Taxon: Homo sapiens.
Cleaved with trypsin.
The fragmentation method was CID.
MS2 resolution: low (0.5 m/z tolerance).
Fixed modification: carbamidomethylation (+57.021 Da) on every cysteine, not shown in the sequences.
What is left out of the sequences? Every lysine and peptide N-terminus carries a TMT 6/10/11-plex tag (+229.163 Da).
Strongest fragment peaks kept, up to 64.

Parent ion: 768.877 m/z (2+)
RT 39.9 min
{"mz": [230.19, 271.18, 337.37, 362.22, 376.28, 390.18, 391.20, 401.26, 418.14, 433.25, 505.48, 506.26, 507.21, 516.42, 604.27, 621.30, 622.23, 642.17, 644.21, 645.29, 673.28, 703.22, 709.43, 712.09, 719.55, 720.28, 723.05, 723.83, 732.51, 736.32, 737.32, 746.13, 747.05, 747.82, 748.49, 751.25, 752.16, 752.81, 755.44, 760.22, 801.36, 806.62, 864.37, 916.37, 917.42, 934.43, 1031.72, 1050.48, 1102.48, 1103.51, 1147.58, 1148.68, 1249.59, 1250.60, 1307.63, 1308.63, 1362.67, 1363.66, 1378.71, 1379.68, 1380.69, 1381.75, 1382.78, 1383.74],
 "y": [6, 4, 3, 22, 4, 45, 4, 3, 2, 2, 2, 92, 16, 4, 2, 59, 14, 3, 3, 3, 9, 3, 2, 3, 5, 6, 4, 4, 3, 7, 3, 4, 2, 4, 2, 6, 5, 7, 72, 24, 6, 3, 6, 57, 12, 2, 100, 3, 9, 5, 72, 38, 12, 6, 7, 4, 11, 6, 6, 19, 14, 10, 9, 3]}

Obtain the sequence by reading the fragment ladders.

The uncharged mass of the precursor at m/z 768.877 (2+) is 1535.739 Da.

The y-ion series, read from the C-terminus, with a start of 19.018 (water plus a proton):
y ion 506.26: +487.24 = a stretch that the mass alone does not identify
y ion 621.30: +115.04 = D
y ion 736.32: +115.02 = D
y ion 864.37: +128.05 = Q
y ion 1050.48: +186.11 = W
y ion 1147.58: +97.10 = P
MH+ minus the last y ion: 389.17 = C(+57.02) with the terminal +229.16

Take a proton (1.007) as the start and read the b series from the N-terminus:
b1 390.18: +389.17 = C(+57.02) with the terminal +229.16
b3 673.28: +283.10 = a gap consistent with P + W
b4 801.36: +128.08 = Q
b5 916.37: +115.01 = D
b ion 1102.48: +186.11 = a gap consistent with W, or A + D, or E + G, or S + V
b ion 1249.59: +147.11 = F
b ion 1362.67: +113.08 = L/I
Taking water and the last b ion from MH+ leaves 156.07 = R

From b 1102.48, y 506.26 and the neutral mass: 70.99 = A

The matched sequence, CPWQDDAFIR, has a theoretical mass of 1535.739 Da. These steps cannot tell L from I.

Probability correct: 0.99
Identified fragments: 506.26 = y4, 1147.58 = y9, 621.30 = y5, 916.37 = b5, 390.18 = b1, 1148.68 = y9+i, 362.22 = a1, 507.21 = y4+i, 622.23 = y5+i, 1249.59 = b8, 917.42 = b5+i, 1362.67 = b9, 673.28 = b3, 1102.48 = b7, 736.32 = y6, 864.37 = y7, 1250.60 = b8+i, 801.36 = b4, 1363.66 = b9+i, 1103.51 = b7+i, 391.20 = b1+i, 271.18 = y2-17, 645.29 = a3, 1050.48 = y8, 737.32 = y6+i, 604.27 = y5-17, 418.14 = y3-17